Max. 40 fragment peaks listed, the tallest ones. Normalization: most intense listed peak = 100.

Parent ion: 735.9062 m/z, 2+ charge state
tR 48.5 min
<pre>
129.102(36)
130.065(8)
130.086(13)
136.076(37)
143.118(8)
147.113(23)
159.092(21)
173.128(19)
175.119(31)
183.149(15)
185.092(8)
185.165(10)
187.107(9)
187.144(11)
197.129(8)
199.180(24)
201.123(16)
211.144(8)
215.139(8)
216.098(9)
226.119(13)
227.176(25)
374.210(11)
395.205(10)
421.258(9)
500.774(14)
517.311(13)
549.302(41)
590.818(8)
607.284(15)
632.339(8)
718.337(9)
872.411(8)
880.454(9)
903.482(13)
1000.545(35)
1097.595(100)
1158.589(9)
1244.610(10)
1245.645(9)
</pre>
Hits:
* IIM[+15.9949]PPSALDQLTR (99%)
Calculated monoisotopic mass: 1469.7912 Da
Backbone bonds with an ion: 7 of 12
Measured neutral mass: 1469.798 Da
What each peak is: y10 at 1097.595; y10^2 at 549.302; y9 at 1000.545; y1 at 175.119; b2 at 227.176; a2 at 199.180; y9^2 at 500.774; y4 at 517.311; y8 at 903.482; b3 at 374.210; internal-LT-CO at 187.144; internal-LT-H2O at 197.129; y5 at 632.339; internal-LT at 215.139; internal-PS at 185.092

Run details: Protein cleavage by trypsin. Note that the instrument was Orbitrap Fusion Lumos.